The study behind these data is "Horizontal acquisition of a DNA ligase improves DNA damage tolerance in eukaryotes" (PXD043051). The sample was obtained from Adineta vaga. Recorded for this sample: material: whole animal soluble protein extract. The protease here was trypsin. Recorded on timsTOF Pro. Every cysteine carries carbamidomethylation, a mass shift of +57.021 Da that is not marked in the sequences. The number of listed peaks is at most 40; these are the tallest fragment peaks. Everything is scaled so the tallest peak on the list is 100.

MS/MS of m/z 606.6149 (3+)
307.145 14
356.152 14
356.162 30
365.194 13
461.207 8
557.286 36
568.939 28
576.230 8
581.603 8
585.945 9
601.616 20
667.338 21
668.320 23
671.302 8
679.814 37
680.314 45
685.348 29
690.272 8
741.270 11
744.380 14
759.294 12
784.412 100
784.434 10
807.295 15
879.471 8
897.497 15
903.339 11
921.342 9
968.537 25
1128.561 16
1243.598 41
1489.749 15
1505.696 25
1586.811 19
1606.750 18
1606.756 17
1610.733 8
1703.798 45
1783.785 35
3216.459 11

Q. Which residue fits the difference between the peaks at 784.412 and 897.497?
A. The match is leucine or isoleucine (L/I): gap 113.085, residue mass 113.084.

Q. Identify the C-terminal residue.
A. K, that is, lysine.

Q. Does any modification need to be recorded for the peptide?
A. No modification to report.

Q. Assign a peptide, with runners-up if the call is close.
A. NPTFDDCAIVQHICK - confident

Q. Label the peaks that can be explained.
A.
- 307.145: y2
- 365.194: internal VQH
- 461.207: internal PTFD
- 557.286: y4
- 576.230: internal PTFDD
- 668.320: y5-NH3
- 671.302: y11-NH3^2+
- 679.814: y11^2+
- 680.314: y11^2+ isotope
- 685.348: y5
- 690.272: b6
- 784.412: y6
- 897.497: y7
- 903.339: b8-H2O
- 921.342: b8
- 968.537: y8
- 1128.561: y9
- 1243.598: y10
- 1505.696: y12
- 1606.750: y13
- 1703.798: y14

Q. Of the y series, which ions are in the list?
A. y2, y4, y5, y6, y7, y8, y9, y10, y11, y12, y13 and y14.

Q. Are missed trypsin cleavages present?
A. Missed cleavages: none.